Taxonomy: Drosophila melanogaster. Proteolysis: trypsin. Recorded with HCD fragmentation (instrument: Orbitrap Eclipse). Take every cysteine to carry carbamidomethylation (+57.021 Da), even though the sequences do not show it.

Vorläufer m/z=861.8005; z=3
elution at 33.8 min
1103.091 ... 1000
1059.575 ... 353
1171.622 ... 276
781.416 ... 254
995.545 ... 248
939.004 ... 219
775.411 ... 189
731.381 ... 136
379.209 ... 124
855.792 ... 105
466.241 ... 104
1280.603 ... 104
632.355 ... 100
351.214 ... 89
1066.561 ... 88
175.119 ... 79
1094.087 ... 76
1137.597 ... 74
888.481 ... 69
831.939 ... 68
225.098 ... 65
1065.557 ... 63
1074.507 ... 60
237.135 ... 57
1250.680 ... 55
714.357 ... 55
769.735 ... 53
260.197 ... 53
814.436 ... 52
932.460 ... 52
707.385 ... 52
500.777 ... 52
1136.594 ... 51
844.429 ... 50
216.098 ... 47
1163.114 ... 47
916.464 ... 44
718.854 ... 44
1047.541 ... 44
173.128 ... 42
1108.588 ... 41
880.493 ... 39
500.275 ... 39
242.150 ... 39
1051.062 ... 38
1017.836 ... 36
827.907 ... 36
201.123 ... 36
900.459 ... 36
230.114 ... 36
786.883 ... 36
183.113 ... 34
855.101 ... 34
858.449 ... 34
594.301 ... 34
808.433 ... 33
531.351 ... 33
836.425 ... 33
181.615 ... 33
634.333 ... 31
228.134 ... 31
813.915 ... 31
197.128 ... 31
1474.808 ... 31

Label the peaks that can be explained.
y1 at 175.119; SQ internal at 216.098; HS internal at 225.098; VH internal at 237.135; b3 at 242.150; a4 at 351.214; b4 at 379.209; b5 at 466.241; b6 at 594.301; y6 at 634.333; b7 at 707.385; y7-NH3 at 714.357; y13++ at 718.854; y7 at 731.381; y21+++ at 781.416; b8 at 808.433; y22+++ at 814.436; y15++ at 831.939; precursor-H2O+++ at 855.792; y16++ at 888.481; y9 at 932.460; y17++ at 939.004; y18++ at 995.545; b20-NH3++ at 1051.062; b20++ at 1059.575; y20-H2O++ at 1094.087; y20++ at 1103.091; y21-NH3++ at 1163.114; y21++ at 1171.622; y12 at 1280.603

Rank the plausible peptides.
1. AAVHSQLTLLIRGQYSNPPAYGAR [very high]